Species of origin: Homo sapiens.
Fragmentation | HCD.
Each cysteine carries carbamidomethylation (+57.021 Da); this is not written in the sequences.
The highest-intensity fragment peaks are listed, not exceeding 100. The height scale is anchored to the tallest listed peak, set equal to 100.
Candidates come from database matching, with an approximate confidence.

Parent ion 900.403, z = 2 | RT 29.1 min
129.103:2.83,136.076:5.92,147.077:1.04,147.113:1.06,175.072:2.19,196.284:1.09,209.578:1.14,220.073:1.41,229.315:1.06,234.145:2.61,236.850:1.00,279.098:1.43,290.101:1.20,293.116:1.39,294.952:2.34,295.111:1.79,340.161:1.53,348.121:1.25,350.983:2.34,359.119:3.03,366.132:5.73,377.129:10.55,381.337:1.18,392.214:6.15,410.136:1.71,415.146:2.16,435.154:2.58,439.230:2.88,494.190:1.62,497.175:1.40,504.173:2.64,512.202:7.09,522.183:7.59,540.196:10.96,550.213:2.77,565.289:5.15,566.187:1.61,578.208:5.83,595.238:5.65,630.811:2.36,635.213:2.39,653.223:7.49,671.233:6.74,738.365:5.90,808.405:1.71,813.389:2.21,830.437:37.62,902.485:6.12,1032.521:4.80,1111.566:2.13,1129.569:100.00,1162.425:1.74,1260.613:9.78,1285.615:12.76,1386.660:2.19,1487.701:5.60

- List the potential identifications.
  SSSDYMPMAPQNVSASK
Assignment confidence: high, 99%

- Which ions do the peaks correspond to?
  y1-18 (129.103), imm. Y (136.076), a2 (147.077), y1 (147.113), b2 (175.072), y2 (234.145), DY internal (279.098), SSD internal (290.101), YM internal (295.111), PQN internal (340.161), SDY-18 internal (348.121), b4-18 (359.119), SDY internal (366.132), b4 (377.129), y4 (392.214), DYM internal (410.136), PQNV internal (439.230), SDYM internal (497.175), a5 (512.202), b5-18 (522.183), b5 (540.196), y11^2 (565.289), y12^2 (630.811), b6-18 (653.223), b6 (671.233), y8 (830.437), y10 (1032.521), y11-18 (1111.566), y11 (1129.569), y12 (1260.613)

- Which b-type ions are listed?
  b2, b4, b5 and b6.

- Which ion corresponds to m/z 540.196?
  The ion b5 accounts for m/z 540.196: the first 5 residues (SSSDY), charge 1+.

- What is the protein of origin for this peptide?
  Insulin receptor substrate 4 (IRS4, O14654), residues 713 to 729.